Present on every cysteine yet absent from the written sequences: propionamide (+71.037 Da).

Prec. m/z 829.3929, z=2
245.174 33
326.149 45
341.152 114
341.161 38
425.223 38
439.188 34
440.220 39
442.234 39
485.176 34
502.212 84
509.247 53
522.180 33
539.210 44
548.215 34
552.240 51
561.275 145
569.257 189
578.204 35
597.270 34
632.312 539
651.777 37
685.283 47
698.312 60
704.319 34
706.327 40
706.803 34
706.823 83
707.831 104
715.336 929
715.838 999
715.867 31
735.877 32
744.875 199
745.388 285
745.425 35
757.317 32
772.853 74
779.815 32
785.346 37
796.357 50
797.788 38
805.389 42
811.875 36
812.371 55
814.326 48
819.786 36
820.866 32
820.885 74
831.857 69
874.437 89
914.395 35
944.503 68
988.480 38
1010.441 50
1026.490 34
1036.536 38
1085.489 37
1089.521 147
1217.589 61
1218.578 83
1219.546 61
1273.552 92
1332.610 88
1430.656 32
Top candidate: LDPNETNEIANANSR
Match probability: 99%
Competing matches: none close
Molecular formula: C66H108N22O28
Calculated monoisotopic mass: 1656.7703 Da
Explained intensity: 63%
Cleavages seen: 10 of 14
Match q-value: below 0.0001
From protein: Large ribosomal subunit protein eL19 (RPL19, P84098)
Species: Homo sapiens
Observed mass: 1656.771 Da
Fragment assignments: 440.22: b4, 561.28: y5, 569.26: b5, 632.31: y6, 685.28: int PNETNE, 706.33: y13-H2O²⁺, 706.82: y13-NH3²⁺, 715.34: y13²⁺, 715.84: y13²⁺ M+1, 745.39: y7, 772.85: y14²⁺, 820.89: p-NH3²⁺, 874.44: y8, 988.48: y9, 1026.49: b9, 1089.52: y10, 1218.58: y11, 1332.61: y12

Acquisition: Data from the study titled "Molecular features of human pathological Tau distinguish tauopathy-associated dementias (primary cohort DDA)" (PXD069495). Source organism: Homo sapiens. The sample: material: cerebral cortex; clinical group: chronic traumatic encephalopathy; extract: sarkosyl-insoluble fraction. The proteins underwent trypsin digestion. MS instrument: timsTOF Pro.